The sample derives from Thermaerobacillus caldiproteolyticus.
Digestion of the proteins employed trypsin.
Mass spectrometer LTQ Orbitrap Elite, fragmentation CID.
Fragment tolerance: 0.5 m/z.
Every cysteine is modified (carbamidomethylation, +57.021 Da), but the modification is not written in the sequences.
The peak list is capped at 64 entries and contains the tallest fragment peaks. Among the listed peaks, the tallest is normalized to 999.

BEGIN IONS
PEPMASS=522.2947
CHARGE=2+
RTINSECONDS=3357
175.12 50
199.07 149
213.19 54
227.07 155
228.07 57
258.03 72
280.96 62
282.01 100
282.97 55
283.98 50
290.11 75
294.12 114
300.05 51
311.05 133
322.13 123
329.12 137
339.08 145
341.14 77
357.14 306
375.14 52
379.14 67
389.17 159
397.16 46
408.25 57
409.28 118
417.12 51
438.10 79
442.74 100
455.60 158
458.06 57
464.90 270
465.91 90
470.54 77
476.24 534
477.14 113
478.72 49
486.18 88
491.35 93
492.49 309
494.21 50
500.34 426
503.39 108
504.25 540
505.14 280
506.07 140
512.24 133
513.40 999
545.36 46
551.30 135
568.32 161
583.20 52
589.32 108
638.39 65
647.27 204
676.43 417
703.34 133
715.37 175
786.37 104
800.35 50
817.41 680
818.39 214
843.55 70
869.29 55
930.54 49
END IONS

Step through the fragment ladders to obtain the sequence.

With a charge of 2+, the precursor at m/z 522.2947 amounts to 1042.575 Da as a neutral molecule.

y ions: C-terminus first, starting mass water plus a proton (19.018):
y1 175.12: +156.10 = R
y2 290.11: +114.99 = D
y3 389.17: +99.06 = V
y4 476.24: +87.07 = S
y5 589.32: +113.08 = L/I
y6 703.34: +114.02 = N
y7 817.41: +114.07 = N
y8 930.54: +113.13 = L/I
How far from the last y ion to MH+? 113.04 = L/I

The b series goes from the N-terminus, and its starting value is a proton (1.007):
b2 227.07: +226.06 = tentatively E + P, or L/I + L/I, order unknown
b3 341.14: +114.07 = N
b5 568.32: +227.18 = tentatively A + R, or K/Q + V, or L/I + N, order unknown

The spectrum is assigned to ILNNLSVDR, calculated mass 1042.577 Da. The ladders do not distinguish L from I.

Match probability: 0.99
Peak annotations: 175.12 y1; 199.07 a2; 227.07 b2; 290.11 y2; 341.14 b3; 389.17 y3; 409.28 y7^2; 476.24 y4; 477.14 y4 13C; 513.40 precursor-18^2; 551.30 b5-17; 568.32 b5; 589.32 y5; 638.39 b6-17; 703.34 y6; 800.35 y7-17; 817.41 y7; 818.39 y7 13C; 930.54 y8